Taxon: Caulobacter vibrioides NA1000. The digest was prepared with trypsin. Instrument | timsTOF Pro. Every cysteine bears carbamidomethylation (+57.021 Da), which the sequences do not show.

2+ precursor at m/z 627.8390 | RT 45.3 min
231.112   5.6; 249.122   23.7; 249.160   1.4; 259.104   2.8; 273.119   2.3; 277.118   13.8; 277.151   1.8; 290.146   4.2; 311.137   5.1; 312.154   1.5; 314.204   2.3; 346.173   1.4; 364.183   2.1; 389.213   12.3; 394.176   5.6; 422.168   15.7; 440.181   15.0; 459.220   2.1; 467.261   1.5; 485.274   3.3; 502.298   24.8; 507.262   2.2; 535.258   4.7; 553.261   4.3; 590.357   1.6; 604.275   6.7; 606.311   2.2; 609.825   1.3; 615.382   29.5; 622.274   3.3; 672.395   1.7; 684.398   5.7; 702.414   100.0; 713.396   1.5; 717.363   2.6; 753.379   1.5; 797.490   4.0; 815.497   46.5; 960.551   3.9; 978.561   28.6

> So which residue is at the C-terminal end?
R, that is, arginine.

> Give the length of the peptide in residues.
Residues: 10.

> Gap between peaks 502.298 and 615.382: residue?
The interval measures 113.084 and matches leucine or isoleucine (L/I), residue mass 113.084.

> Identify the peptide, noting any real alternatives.
EFYLSLLVDR
Estimated confidence: firm
Next best: n/a

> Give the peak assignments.
a2 at 249.122; b2-H2O at 259.104; y2-NH3 at 273.119; b2 at 277.118; y2 at 290.146; internal FY at 311.137; y3 at 389.213; b3-H2O at 422.168; b3 at 440.181; y4-NH3 at 485.274; y4 at 502.298; b4-H2O at 535.258; b4 at 553.261; y5 at 615.382; y6-H2O at 684.398; y6 at 702.414; b6 at 753.379; y7-H2O at 797.490; y7 at 815.497; y8-H2O at 960.551; y8 at 978.561